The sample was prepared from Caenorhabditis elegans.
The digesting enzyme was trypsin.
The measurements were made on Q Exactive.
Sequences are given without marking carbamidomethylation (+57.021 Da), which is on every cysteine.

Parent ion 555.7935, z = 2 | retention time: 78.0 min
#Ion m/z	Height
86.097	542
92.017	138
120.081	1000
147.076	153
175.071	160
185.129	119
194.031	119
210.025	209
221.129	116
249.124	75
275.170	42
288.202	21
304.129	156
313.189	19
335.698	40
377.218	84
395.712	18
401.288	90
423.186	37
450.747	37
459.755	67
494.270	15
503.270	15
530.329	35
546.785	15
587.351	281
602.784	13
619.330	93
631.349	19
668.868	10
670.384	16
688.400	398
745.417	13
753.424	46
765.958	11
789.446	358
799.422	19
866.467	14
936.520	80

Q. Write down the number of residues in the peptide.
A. Residue count: 10.

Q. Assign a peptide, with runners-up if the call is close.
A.
1. SSFTTGELLR, probability 99%

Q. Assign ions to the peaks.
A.
y2 +LR: 288.202
y3 +L: 401.288
y4 +E: 530.329
y5 +G: 587.351
y6 +T: 688.400
y7 +T: 789.446
y8 +F: 936.520
b2 +SS: 175.071
b4 +FT: 423.186
y6-H2O: 670.384
y6-H2O++: 335.698
y8-H2O++: 459.755
y9-H2O++: 503.270
b3-H2O: 304.129
a2: 147.076
precursor-H2O++: 546.785
int(FT-CO): 221.129
int(FT): 249.124
Imm-L/I: 86.097
Imm-F: 120.081